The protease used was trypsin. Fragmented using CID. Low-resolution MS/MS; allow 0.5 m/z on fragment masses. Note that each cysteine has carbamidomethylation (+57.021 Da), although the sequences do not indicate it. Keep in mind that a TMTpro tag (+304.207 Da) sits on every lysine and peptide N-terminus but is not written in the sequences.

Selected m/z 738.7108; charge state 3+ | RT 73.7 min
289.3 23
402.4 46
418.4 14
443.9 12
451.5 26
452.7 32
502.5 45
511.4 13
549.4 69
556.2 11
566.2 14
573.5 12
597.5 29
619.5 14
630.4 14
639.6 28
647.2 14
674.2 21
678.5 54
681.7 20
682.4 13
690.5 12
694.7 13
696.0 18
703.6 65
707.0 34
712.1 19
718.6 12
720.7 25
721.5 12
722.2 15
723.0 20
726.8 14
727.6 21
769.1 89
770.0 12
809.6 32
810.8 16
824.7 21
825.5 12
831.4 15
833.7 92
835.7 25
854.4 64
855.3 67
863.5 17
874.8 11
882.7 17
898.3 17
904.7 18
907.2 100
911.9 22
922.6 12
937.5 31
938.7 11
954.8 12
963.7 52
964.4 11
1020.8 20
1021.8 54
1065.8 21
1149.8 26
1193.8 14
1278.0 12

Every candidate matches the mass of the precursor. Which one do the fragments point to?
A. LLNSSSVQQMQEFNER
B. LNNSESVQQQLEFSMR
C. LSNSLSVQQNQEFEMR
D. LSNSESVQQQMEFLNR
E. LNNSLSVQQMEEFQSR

D fits best.

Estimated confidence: 99%
What each peak is: 289.3: y2 | 402.4: y3 | 418.4: b1 or b5^2 | 549.4: y4 | 597.5: y9^2 | 619.5: b3 | 639.6: b9^2 | 647.2: y10^2 | 678.5: y5 | 681.7: y11-H2O^2 | 690.5: y11^2 | 694.7: b10-H2O^2 | 703.6: b10^2 | 769.1: b11^2 | 809.6: y6 | 824.7: b12-H2O^2 | 833.7: b12^2 | 835.7: b5 | 855.3: y14^2 | 904.7: b6-H2O | 907.2: b13^2 | 922.6: b6 | 937.5: y7 | 954.8: b14-H2O^2 | 963.7: b14^2 | 1020.8: b15^2 | 1021.8: b7 | 1065.8: y8 | 1149.8: b8 | 1193.8: y9